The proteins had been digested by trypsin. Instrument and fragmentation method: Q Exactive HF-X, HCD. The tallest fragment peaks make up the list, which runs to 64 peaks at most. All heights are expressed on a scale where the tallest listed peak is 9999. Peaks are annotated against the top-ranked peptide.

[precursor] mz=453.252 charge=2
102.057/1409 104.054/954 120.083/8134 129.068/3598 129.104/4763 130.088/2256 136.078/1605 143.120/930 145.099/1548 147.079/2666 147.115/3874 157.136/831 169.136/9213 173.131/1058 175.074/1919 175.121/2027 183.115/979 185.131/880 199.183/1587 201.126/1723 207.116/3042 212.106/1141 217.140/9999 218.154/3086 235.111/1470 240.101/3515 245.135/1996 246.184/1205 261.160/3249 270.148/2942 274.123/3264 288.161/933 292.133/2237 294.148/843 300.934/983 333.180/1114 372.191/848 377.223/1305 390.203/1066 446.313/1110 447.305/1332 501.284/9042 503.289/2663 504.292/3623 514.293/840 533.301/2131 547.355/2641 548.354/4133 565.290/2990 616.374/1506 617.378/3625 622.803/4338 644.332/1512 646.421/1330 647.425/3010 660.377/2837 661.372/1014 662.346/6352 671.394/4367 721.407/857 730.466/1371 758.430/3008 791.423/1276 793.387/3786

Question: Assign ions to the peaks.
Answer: 175.121: y1, 501.284: y4, 671.394: y6, 758.430: y7, 235.111: b2, 292.133: b3, 274.123: b3-H2O, 207.116: a2, 120.083: Imm-F

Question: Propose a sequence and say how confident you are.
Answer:
  FSGLPTQR	98%

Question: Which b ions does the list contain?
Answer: b2 and b3.

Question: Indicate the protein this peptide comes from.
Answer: L-lactate dehydrogenase (ldh, A0AAW9JV33, Carnobacterium maltaromaticum), residues 137 to 144.